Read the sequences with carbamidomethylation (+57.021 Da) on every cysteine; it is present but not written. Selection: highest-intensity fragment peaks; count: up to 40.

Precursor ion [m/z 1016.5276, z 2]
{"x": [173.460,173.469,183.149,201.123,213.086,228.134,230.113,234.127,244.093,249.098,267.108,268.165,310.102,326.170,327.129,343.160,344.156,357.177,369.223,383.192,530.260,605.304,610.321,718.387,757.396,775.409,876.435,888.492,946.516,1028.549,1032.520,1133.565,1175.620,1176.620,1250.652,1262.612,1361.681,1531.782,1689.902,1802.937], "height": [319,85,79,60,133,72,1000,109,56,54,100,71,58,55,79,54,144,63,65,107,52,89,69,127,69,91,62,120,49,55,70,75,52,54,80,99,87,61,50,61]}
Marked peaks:
y2	230.11
y3	344.16
b2	267.11
b6	605.30
b7	718.39
b8	775.41
b9	888.49
b13	1250.65
b18	1802.94
y2-NH3	213.09
y3-NH3	327.13
b2-H2O	249.10
b8-H2O	757.40
b11-H2O	1028.55
b12-H2O	1175.62
int. IN	228.13
int. PVA	268.17
int. PID	326.17
int. DIN	343.16
int. GPID	383.19
b12-H2O 13C	1176.62
Top candidate: EHPVAALGIGTFGPIDINPN
Confidence: 90%
Formula: C92H142N24O28; Monoisotopic mass: 2031.0425 Da; Precursor mass error: -0.9 ppm; Backbone bonds with an ion: 8 of 19; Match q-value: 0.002; Neutral mass: 2031.041 Da; Stretches of unproven order: E1-H2, P3-A6, G10-G13, P14-I17, P19-N20

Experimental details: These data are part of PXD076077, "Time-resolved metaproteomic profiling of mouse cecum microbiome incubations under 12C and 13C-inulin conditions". The sample was digested using trypsin. Acquisition details: instrument Orbitrap Fusion, fragmentation HCD.